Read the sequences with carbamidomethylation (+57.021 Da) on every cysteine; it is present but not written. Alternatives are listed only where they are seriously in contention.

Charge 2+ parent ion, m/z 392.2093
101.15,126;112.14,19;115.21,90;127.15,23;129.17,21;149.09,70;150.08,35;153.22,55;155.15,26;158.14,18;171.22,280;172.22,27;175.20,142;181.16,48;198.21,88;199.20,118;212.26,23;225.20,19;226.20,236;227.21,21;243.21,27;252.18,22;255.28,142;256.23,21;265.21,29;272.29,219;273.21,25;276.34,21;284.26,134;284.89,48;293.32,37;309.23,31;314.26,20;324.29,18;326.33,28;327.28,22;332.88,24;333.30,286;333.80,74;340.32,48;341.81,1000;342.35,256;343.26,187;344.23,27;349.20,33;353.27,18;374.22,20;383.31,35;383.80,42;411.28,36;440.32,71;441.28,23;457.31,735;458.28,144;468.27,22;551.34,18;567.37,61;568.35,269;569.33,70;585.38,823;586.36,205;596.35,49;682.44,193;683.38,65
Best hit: TPQNAPR [confident, 99%]
Modifications: none | Chemical formula: C32H54N12O11 | Monoisotopic mass: 782.4035 Da | Precursor mass error: +0.7 ppm | Cleavages seen: 6 of 6 | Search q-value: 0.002 | Protein: Bcl-2-associated transcription factor 1 (Bclaf1, Q8K019) | Measured neutral mass: 782.404 Da
Matched peaks: y1-NH3+ 158.14, a2+ 171.22, y1+ 175.20, b2-H2O+ 181.16, b2+ 199.20, y2-NH3+ 255.28, y2+ 272.29, b3-H2O+ 309.23, y3-NH3+ 326.33, y6++ 341.81, y3+ 343.26, y4-NH3+ 440.32, b4+ 441.28, y4+ 457.31, y4+ iso1 458.28, y5-H2O+ 567.37, y5-NH3+ 568.35, y5-NH3+ iso1 569.33, y5+ 585.38, y5+ iso1 586.36, y6+ 682.44, y6+ iso1 683.38

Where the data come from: The sample originates from Mus musculus. Conditions of this sample: strain: embryonic stem cells; material: nuclear extract; genotype: FLAG-BMAL1 expressing; treatment: anti-FLAG immunoprecipitation; extract: anti-FLAG pull-down, on-bead tryptic digest. The proteins had been digested by trypsin. Acquisition details: instrument LTQ Orbitrap, fragmentation HCD. Fragment m/z values are accurate only to about 0.5.